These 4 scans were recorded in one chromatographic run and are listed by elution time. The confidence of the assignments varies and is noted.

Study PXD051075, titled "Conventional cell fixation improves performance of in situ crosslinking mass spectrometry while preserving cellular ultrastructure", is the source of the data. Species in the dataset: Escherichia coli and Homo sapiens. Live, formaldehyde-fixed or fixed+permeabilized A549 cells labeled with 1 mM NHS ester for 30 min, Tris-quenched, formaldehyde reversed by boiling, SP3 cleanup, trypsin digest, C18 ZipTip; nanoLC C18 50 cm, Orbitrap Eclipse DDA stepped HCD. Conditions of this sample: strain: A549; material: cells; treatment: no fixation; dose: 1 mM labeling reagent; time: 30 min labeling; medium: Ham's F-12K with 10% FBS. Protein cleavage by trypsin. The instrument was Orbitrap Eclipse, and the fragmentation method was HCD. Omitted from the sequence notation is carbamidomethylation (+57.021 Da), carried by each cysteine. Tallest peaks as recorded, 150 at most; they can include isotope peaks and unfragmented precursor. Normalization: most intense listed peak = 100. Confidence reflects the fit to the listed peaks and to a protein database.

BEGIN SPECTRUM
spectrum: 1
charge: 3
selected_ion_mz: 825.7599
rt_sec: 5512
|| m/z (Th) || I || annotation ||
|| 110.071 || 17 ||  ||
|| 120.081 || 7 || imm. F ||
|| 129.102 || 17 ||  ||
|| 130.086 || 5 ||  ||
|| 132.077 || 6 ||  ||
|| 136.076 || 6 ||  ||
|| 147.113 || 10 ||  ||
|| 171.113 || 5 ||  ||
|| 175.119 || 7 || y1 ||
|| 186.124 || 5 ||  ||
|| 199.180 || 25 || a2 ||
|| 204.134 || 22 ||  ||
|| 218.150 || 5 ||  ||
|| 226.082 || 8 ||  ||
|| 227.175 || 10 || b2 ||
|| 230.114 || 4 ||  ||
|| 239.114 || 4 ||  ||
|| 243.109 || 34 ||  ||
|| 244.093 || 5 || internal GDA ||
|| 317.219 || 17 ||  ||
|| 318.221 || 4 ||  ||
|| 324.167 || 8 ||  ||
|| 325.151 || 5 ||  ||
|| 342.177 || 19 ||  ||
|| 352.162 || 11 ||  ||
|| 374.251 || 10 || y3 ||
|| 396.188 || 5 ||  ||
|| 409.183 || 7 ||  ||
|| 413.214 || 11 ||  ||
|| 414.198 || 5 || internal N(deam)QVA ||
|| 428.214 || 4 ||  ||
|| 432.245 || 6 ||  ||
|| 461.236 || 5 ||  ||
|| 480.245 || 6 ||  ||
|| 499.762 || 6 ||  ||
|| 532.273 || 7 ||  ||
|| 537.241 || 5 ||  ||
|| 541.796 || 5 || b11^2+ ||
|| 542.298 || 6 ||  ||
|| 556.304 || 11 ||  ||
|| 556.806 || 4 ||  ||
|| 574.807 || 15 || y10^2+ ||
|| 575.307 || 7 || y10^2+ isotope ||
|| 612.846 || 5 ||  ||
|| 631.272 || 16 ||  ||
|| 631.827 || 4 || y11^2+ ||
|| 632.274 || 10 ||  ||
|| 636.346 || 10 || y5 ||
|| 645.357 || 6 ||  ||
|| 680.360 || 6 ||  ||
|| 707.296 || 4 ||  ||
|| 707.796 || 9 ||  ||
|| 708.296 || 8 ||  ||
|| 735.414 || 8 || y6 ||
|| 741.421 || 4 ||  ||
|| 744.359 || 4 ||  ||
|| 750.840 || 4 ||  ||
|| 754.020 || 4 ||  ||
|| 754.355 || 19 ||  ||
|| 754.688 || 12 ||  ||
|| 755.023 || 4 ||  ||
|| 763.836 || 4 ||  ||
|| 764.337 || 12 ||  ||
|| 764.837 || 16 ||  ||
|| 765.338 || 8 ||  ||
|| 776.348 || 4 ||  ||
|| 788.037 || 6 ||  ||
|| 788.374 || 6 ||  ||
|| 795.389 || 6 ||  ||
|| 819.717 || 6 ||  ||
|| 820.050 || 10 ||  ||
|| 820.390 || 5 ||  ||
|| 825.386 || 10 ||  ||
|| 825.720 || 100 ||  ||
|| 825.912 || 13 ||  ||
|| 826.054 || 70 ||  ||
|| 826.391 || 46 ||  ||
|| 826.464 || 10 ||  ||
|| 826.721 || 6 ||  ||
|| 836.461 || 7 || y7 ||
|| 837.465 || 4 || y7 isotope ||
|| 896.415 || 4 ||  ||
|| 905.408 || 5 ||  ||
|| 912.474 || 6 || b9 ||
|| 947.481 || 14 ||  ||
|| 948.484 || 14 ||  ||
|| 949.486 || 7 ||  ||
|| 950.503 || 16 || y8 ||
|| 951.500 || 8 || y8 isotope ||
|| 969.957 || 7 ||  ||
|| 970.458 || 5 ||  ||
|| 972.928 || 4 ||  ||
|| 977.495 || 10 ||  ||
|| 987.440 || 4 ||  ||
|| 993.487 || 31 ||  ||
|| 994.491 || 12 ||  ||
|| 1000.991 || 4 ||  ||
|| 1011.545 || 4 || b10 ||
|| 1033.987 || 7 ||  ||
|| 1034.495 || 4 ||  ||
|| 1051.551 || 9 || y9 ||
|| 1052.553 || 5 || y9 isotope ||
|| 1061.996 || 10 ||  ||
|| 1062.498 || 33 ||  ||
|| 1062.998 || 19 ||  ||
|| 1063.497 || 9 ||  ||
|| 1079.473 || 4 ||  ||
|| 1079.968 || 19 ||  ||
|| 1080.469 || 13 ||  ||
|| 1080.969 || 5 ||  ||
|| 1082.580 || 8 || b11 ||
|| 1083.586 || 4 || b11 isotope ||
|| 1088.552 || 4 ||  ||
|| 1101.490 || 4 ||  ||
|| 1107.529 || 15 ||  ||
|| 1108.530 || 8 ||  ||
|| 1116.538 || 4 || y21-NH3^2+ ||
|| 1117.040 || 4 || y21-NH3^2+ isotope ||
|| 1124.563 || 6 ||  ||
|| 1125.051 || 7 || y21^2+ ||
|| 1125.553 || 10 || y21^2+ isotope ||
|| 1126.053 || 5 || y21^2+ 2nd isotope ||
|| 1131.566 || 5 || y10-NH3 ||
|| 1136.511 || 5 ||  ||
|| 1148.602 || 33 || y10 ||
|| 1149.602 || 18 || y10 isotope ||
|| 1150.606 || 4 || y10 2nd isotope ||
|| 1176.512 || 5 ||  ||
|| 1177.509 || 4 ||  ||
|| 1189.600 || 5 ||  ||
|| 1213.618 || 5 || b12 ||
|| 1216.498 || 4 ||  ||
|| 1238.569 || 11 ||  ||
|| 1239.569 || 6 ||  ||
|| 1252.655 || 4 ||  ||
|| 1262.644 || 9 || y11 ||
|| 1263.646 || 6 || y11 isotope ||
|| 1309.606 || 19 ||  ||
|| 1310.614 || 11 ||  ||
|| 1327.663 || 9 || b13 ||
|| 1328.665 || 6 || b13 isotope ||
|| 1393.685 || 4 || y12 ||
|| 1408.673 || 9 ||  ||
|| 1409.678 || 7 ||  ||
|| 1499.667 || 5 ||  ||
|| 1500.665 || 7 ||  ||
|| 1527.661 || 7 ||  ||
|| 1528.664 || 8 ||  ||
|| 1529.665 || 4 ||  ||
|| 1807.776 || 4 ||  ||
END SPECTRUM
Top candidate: LIGDAAKN(deam)QVAMNPTNTVFDAKR - 80%; alternatively LIGDAAKNQ(deam)VAMNPTNTVFDAKR - 10%
Too few site-determining ions to place the modification firmly.
Species: Homo sapiens; Neutral mass: 2474.258 Da

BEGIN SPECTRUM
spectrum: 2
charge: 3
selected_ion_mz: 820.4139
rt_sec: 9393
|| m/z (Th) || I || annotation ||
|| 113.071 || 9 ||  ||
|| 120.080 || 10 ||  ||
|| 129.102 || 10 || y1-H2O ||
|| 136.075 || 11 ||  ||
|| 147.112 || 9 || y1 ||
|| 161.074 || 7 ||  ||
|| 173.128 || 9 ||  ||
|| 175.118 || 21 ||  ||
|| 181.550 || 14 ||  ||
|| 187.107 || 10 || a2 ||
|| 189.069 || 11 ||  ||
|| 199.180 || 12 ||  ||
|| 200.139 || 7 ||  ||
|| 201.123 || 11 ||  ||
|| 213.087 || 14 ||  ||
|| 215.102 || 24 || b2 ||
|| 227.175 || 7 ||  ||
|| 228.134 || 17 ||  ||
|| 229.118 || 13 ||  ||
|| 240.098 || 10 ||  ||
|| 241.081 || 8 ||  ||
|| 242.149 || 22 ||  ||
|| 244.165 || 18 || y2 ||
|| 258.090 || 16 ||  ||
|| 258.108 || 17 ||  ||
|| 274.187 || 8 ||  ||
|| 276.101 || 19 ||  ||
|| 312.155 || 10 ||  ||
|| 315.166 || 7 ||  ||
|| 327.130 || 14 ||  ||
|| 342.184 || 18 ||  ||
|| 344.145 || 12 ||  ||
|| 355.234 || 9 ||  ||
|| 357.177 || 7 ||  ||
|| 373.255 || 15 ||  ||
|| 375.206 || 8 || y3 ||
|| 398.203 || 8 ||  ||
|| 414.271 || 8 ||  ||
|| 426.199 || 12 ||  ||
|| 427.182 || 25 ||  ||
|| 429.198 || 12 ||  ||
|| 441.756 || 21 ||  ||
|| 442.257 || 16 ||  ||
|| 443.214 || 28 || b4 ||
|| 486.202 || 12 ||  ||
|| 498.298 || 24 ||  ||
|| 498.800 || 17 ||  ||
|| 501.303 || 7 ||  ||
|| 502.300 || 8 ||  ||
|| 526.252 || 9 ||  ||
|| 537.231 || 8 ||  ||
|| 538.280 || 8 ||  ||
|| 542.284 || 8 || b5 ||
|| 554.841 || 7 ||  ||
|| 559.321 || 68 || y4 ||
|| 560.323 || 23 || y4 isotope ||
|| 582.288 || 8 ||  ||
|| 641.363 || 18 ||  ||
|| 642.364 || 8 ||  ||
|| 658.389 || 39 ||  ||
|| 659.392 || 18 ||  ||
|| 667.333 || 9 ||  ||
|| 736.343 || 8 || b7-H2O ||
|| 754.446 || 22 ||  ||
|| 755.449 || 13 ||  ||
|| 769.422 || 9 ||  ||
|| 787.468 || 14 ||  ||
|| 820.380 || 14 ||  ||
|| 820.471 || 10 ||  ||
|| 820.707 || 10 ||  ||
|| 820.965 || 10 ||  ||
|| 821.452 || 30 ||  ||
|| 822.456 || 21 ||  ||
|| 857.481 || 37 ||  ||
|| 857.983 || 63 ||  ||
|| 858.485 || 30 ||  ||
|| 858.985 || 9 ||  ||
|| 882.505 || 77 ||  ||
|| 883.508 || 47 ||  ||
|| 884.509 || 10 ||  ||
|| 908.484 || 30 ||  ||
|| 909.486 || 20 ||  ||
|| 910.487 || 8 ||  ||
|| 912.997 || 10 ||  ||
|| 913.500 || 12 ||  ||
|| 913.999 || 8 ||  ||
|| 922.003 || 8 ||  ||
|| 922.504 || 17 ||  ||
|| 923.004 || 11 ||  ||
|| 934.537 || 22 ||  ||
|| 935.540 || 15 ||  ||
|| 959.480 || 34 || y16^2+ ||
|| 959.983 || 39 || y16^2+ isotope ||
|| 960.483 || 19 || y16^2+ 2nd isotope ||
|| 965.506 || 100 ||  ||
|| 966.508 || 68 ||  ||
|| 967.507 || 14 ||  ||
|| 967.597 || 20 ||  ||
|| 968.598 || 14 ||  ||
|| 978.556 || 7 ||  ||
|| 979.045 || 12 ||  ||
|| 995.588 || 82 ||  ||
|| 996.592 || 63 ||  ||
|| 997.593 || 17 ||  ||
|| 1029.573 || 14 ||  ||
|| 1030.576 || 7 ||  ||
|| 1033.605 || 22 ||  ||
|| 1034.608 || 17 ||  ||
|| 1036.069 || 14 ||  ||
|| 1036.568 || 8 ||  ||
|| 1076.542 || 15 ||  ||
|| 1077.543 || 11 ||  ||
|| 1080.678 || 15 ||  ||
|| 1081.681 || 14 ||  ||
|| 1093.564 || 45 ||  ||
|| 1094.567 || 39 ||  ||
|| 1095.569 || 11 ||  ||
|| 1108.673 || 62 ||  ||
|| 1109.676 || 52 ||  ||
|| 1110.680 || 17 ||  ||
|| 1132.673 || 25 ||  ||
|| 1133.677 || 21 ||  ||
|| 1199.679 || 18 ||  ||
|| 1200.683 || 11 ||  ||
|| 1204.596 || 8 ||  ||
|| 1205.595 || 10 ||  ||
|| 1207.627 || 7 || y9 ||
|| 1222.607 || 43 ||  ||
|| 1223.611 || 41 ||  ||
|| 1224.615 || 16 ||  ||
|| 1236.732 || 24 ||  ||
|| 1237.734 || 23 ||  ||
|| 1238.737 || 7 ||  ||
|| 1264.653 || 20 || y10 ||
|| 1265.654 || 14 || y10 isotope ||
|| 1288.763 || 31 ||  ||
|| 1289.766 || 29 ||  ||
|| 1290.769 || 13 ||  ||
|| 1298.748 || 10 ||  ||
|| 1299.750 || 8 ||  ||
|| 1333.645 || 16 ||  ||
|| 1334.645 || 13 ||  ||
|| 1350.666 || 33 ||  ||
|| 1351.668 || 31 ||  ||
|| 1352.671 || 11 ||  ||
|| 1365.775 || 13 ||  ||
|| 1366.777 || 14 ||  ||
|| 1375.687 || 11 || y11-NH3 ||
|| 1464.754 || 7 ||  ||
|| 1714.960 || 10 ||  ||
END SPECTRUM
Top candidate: VDIDVPDVDVQGPDWHLK(prop)MPK - 40%
Neutral mass: 2458.220 Da

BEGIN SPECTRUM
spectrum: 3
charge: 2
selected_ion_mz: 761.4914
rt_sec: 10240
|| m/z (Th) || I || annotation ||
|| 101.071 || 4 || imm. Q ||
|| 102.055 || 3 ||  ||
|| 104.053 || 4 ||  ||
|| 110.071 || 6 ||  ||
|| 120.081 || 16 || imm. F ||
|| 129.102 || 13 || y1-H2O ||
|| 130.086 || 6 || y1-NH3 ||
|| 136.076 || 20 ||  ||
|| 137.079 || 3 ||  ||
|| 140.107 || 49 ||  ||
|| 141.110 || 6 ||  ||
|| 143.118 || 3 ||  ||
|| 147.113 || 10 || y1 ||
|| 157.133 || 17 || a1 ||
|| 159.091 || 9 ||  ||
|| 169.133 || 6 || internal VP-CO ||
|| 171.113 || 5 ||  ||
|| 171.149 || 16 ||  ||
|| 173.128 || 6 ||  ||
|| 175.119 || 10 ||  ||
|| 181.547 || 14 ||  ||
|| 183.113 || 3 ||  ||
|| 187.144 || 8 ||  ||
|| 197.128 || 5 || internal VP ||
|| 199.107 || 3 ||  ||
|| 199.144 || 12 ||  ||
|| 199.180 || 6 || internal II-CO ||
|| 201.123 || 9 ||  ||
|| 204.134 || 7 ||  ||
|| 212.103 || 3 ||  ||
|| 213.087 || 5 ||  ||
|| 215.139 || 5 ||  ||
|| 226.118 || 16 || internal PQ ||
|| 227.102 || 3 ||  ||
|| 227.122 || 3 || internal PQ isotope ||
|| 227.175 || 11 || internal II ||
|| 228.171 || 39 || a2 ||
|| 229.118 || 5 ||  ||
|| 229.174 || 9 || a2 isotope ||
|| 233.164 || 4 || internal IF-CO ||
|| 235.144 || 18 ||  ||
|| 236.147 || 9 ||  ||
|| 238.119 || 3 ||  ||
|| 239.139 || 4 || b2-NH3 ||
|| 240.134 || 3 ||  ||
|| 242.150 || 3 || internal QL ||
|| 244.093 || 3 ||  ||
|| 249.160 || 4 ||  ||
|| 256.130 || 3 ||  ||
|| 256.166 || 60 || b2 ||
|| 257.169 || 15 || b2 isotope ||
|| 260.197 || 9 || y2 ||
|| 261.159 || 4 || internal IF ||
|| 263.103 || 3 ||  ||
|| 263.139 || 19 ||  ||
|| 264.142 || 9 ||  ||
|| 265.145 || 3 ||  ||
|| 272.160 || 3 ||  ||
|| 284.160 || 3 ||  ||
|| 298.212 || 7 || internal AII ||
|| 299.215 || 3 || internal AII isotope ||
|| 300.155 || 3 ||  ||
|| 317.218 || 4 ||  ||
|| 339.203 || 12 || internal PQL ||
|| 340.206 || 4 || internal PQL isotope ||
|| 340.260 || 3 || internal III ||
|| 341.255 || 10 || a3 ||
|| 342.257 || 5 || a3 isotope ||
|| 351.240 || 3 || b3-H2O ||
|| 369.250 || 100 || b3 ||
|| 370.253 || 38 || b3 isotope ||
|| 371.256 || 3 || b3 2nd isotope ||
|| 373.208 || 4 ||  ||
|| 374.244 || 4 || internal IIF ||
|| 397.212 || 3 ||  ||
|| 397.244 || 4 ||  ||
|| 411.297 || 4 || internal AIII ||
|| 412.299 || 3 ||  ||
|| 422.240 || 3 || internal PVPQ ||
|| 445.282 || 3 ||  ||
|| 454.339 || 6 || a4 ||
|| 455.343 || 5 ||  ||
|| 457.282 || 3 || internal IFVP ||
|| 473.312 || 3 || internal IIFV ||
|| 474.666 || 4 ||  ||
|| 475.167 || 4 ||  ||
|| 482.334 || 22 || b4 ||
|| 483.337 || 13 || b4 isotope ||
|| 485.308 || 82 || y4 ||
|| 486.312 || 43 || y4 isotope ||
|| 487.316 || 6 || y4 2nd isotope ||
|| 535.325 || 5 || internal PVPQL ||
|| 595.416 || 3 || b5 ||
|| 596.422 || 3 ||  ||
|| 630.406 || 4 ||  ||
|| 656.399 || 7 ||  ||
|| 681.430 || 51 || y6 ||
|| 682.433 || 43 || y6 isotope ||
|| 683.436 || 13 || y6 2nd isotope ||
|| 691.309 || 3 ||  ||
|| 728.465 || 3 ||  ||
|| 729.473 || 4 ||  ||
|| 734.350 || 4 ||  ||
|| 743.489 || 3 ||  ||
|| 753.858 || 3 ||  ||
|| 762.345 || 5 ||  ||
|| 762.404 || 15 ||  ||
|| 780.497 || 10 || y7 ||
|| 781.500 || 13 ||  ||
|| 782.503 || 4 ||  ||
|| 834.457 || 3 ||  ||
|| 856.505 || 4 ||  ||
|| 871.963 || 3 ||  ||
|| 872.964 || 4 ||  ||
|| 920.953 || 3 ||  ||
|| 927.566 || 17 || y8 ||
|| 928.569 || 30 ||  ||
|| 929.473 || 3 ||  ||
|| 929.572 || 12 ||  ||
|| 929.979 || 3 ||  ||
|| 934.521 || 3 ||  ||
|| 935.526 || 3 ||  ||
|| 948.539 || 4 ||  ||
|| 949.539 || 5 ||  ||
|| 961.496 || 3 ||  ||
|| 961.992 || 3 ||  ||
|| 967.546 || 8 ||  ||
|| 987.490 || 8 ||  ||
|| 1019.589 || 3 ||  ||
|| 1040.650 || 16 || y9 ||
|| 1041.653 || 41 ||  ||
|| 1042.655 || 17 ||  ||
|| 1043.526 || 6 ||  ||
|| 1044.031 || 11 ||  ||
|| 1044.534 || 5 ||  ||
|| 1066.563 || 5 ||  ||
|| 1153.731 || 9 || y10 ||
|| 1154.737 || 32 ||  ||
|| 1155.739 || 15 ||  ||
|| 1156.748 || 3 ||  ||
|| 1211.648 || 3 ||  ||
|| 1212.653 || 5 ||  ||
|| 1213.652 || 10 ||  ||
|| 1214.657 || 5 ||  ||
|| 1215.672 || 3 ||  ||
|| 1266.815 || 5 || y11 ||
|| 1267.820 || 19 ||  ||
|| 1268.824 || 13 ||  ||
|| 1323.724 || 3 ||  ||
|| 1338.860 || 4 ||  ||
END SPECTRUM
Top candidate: K(prop)AIIIFVPVPQLK - 90%
Modified residues: propionylation on K1; Mass error: -0.8 ppm; Species: Homo sapiens; Neutral mass: 1520.968 Da; Order not fixed by the main ion series: K1-A2, P8-V9, P10-Q11

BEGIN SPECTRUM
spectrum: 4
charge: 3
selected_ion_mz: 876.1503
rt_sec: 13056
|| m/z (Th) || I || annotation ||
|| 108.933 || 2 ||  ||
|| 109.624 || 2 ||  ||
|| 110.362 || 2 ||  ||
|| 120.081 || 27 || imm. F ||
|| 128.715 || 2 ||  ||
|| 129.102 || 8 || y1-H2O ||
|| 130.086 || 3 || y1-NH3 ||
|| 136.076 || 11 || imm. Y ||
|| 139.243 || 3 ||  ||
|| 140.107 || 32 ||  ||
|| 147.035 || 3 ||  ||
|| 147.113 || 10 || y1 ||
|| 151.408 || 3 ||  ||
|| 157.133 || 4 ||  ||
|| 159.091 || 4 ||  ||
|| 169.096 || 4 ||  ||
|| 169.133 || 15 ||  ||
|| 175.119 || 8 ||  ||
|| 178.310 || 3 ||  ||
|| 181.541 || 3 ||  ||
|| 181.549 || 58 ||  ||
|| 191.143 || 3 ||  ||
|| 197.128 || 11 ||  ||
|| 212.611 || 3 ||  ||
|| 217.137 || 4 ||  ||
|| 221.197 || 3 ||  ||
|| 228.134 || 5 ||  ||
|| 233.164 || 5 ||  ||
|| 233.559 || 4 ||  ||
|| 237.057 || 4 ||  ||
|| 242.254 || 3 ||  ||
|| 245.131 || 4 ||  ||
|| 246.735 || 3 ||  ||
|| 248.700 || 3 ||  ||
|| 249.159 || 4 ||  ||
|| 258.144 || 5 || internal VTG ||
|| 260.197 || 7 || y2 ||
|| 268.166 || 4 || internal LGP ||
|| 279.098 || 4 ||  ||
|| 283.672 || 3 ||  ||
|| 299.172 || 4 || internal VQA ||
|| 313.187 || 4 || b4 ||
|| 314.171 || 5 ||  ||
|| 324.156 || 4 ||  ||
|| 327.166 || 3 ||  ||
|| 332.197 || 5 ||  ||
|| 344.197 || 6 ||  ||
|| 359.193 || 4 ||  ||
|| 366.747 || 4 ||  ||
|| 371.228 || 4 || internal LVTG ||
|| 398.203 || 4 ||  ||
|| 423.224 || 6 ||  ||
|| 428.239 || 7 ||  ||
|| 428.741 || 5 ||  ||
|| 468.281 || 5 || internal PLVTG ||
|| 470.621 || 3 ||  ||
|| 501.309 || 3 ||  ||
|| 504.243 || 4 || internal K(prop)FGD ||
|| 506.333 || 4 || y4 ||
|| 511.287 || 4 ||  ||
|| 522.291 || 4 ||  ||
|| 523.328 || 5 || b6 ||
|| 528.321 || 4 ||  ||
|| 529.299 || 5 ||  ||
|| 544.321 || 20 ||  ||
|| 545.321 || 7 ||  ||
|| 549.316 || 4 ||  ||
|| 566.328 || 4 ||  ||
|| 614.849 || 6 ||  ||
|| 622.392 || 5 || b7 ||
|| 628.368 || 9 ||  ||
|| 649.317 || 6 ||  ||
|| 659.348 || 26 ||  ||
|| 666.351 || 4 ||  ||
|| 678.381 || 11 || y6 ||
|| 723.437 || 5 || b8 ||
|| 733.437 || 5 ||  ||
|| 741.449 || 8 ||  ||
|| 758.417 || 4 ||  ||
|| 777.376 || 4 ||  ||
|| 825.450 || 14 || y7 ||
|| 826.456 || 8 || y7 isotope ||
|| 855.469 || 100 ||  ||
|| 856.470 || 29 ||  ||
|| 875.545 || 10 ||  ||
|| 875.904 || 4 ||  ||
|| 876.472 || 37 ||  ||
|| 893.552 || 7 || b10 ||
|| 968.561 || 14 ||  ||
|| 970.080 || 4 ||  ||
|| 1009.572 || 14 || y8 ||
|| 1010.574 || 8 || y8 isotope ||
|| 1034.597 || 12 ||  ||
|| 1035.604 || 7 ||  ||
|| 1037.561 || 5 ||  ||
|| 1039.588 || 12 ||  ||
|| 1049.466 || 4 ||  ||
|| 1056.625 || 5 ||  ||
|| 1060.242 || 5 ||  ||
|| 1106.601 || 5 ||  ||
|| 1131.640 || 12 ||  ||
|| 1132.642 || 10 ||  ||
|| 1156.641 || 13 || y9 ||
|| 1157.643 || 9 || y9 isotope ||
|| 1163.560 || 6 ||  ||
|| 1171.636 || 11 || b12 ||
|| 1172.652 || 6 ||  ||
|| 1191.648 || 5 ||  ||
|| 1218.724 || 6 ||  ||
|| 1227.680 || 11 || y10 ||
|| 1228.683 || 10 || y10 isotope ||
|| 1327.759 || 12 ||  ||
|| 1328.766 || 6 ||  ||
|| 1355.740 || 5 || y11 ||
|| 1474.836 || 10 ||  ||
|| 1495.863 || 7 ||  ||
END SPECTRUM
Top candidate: AALGPLVTGLYDVQAFK(prop)FGDFVLK at M+1 - 90%
Modified residues: propionylation on K17; Species: Homo sapiens; Neutral mass: 2625.429 Da (M+1 peak); Order not fixed by the main ion series: A1-G4, P5-L6, G9-L10, Y11-D12, G19-D20, F21-V22